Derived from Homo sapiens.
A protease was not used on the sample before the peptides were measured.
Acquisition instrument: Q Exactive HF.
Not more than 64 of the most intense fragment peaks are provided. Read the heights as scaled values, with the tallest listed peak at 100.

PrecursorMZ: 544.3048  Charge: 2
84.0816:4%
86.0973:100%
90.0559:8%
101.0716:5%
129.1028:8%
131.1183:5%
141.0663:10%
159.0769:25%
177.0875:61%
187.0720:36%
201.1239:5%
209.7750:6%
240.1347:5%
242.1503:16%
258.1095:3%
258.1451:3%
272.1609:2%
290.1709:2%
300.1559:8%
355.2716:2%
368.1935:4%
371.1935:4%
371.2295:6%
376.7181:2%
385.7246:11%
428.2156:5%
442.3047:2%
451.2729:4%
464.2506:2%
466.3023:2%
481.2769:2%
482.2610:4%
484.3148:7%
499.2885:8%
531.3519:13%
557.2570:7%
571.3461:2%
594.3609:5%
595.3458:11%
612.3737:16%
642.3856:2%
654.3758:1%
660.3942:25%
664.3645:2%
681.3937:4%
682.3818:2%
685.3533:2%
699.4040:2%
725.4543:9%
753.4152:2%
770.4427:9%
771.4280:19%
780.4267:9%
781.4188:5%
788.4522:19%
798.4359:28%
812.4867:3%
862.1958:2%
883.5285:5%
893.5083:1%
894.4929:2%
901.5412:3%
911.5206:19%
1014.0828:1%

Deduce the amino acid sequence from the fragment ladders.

The 2+ precursor at m/z 544.3048 corresponds to a neutral mass of 1086.595 Da.

y ladder as read from the C-terminus, with water plus a proton (19.018) as the base:
y1 90.0559: +71.0381 = A
y2 177.0875: +87.0316 = S
y3 290.1709: +113.0834 = L/I
y5 531.3519: +241.1810 = a gap consistent with K + L/I
y6 660.3942: +129.0423 = E
y7 788.4522: +128.0580 = Q
y8 901.5412: +113.0890 = L/I
From the end of the y ladder to the whole peptide (MH+): 186.06 = a gap consistent with W, or A + D, or E + G

Starting from a proton (1.007), the b series reads from the N-terminus:
b? 187.0720: +186.0647 = a gap consistent with W, or A + D, or E + G
b? 300.1559: +113.0839 = L/I
b? 428.2156: +128.0597 = Q
b? 557.2570: +129.0414 = E
b? 685.3533: +128.0963 = K
b? 798.4359: +113.0826 = L/I
b? 911.5206: +113.0847 = L/I
Gap between the last b ion and the whole peptide (MH+, less water): 158.07 = a gap consistent with A + S, or G + T

From these steps alone: <186.0647>LQEKLLSA. Mass does not tell L from I, so L stands for either.

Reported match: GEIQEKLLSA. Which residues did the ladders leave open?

- GE: calculated 186.064, observed 186.0647
The whole peptide comes to 1086.592 Da, against 1086.595 measured.

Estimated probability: 0.99
Peaks accounted for:
84.0816: imm(K-NH3)
86.0973: imm(L/I)
90.0559: y1+
101.0716: imm(Q)
159.0769: a2+
177.0875: y2+
187.0720: b2+
201.1239: int. LS
240.1347: int. EK-H2O
242.1503: int. IQ
258.1095: int. QE
258.1451: int. EK
272.1609: a3+
290.1709: y3+
300.1559: b3+
355.2716: int. KLL
371.1935: int. EIQ
371.2295: int. EKL
385.7246: y7-H2O++
428.2156: b4+
442.3047: int. KLLS
451.2729: y8++
484.3148: int. EKLL
499.2885: int. IQEK
531.3519: y5+
557.2570: b5+
642.3856: y6-H2O+
660.3942: y6+
685.3533: b6+
770.4427: y7-H2O+
771.4280: y7-NH3+
780.4267: b7-H2O+
781.4188: b7-NH3+
788.4522: y7+
798.4359: b7+
883.5285: y8-H2O+
893.5083: b8-H2O+
894.4929: b8-NH3+
901.5412: y8+
911.5206: b8+